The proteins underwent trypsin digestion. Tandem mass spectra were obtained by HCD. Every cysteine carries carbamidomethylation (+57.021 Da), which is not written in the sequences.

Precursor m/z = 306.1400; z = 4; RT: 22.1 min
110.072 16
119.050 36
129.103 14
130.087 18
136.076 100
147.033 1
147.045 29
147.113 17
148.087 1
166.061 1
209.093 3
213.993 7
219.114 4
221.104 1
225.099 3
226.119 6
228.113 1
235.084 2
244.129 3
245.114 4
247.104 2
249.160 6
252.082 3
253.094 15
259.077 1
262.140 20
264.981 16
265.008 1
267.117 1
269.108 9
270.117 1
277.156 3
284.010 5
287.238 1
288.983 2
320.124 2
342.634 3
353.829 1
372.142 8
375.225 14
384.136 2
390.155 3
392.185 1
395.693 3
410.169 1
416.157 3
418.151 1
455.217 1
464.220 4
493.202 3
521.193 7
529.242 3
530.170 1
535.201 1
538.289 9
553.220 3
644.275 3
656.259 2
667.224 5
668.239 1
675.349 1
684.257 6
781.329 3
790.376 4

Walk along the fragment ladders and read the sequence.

Precursor m/z = 306.1400, charge = 4+, neutral mass = 1220.531 Da.

y series, C-terminal residue first, counted from water plus a proton (19.018):
y1 147.113: +128.095 = K
y2 262.140: +115.027 = D
y3 375.225: +113.085 = L/I
y4 538.289: +163.064 = Y
y5 675.349: +137.060 = H
y6 790.376: +115.027 = D
Subtracting the last y ion from MH+: 431.16 = residues not identified by this step

Result: [431.16 Da]DHYLDK, incomplete where a mass is shown. L is written for L/I.

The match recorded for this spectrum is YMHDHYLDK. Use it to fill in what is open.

The gap of 431.16 is YMH, calculated 431.163.
Its calculated mass is 1220.528 Da, and the precursor gives 1220.531.

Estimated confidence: very high
Labelled peaks: immonium H (110.072), y1-H2O (129.103), y1-NH3 (130.087), immonium Y (136.076), y1 (147.113), internal-HD-CO (225.099), y2-H2O (244.129), y2-NH3 (245.114), internal-YL-CO (249.160), internal-HD (253.094), y2 (262.140), a2 (267.117), internal-MH (269.108), internal-YL (277.156), b5²⁺ (342.634), y3 (375.225), internal-MHD (384.136), internal-HDH (390.155), internal-YLD (392.185), y6²⁺ (395.693), internal-DHY (416.157), y7-H2O²⁺ (455.217), y7²⁺ (464.220), internal-MHDH (521.193), internal-DHYL (529.242), y4 (538.289), internal-HDHY (553.220), a5 (656.259), y5 (675.349), b5 (684.257), y6 (790.376)